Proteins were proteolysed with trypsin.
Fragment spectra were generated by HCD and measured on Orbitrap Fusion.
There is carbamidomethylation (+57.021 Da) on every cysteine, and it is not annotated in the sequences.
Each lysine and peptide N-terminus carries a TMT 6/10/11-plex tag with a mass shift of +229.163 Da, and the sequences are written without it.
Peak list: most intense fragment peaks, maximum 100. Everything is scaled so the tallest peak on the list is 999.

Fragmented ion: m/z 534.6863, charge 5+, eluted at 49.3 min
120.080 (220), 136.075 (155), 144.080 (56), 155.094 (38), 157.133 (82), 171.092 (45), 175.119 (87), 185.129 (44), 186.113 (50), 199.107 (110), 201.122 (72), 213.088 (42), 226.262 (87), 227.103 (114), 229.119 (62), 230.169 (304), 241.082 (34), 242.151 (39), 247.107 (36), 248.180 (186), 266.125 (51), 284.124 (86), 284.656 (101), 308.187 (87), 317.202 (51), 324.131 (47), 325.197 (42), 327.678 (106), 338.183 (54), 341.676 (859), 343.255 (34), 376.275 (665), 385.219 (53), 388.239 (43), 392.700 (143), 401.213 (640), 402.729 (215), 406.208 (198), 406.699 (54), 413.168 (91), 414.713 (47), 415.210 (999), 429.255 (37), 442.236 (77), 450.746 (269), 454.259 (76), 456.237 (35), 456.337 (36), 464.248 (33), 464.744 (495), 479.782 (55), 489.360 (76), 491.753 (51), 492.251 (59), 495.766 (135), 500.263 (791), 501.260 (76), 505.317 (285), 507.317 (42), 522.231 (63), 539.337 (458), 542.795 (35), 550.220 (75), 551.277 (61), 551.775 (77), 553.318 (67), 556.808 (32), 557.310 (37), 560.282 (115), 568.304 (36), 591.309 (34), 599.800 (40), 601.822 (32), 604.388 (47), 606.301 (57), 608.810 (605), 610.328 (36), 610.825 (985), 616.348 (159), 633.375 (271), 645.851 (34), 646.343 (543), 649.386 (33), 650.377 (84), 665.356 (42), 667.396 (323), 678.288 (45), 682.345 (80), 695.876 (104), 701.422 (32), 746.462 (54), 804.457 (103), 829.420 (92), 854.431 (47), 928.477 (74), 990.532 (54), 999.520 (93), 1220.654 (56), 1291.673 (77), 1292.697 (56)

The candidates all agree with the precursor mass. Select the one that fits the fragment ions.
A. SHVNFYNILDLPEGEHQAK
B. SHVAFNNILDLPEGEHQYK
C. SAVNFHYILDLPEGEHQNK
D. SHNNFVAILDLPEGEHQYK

Pick D, SHNNFVAILDLPEGEHQYK. Match counts for b and y ions: 4 for A, 16 for B, 3 for C and 24 for D.

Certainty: 99%
Peaks accounted for:
immonium F: 120.080
immonium Y: 136.075
AI-CO internal: 157.133
AI internal: 185.129
PE-CO internal: 199.107
LD-CO internal: 201.122
PE internal: 227.103
LD internal: 229.119
intact tag: 230.169
HQ internal: 266.125
PEG internal: 284.124
b3 2+: 284.656
b1: 317.202
GEH internal: 324.131
b4 2+: 341.676
y1: 376.275
y4 2+: 402.729
y8 3+: 406.208
b5-NH3 2+: 406.699
PEGE internal: 413.168
b5 2+: 415.210
b2: 454.259
b6-NH3 2+: 456.237
b6 2+: 464.744
b7-NH3 2+: 491.753
b7-NH3 2+ iso1: 492.251
y6 2+: 495.766
b7 2+: 500.263
y2: 539.337
b3-NH3: 551.277
y7-NH3 2+: 551.775
b8 2+: 556.808
b8 2+ iso1: 557.310
y7 2+: 560.282
b3: 568.304
y8-H2O 2+: 599.800
y8 2+: 608.810
y3-H2O: 649.386
y3-NH3: 650.377
y9 2+: 665.356
y3: 667.396
PEGEHQ internal: 678.288
b4: 682.345
y4: 804.457
b5: 829.420
b6: 928.477
y6: 990.532
b7: 999.520